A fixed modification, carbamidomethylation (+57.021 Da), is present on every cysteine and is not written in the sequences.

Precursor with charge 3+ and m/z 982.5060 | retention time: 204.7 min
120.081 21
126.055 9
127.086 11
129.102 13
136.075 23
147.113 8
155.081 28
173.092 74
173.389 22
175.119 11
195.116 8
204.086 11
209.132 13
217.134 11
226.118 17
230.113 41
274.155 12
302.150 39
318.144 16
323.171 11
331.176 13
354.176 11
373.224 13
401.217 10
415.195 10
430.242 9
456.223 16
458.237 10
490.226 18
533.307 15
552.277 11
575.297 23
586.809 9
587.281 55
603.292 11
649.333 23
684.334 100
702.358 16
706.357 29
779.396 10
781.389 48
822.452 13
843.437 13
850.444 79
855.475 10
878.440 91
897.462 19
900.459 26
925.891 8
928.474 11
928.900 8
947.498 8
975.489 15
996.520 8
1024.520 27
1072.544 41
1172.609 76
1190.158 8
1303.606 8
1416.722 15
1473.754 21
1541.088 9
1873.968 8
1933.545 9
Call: GPYPPGPLAPPQPFGPGFVPPPPPPPYGPG (prob. 0.99)
Mods: none
Calculated monoisotopic mass: 2944.4952 Da
Precursor mass error: +0.3 ppm
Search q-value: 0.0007
Precursor neutral mass: 2944.496 Da
Cleavage: one end was not made by the enzyme
Ion assignments:
y2	173.092
y3	230.113
y5	490.226
y6	587.281
y7	684.334
y8	781.389
y9	878.440
y10	975.489
y11	1072.544
b2	155.081
b3	318.144
b4	415.195
b9	850.444
b10	947.498
b12	1172.609
b14	1416.722
b15	1473.754
b19	1873.968
a2	127.086
a9	822.452
int PQ	226.118
int PFG	302.150
int PPQ	323.171
int PGFV	401.217
int PFGPG	456.223
int PPGPLA	533.307
int PPPPY	552.277
int PFGPGF	603.292
int PPPPPY	649.333
immonium F	120.081
immonium Y	136.075

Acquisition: Sample conditions: organism: human gut microbiota; material: fecal microbes (stool). For digestion, trypsin was used. The peptide ions were fragmented by HCD; the mass spectrometer was Orbitrap Fusion.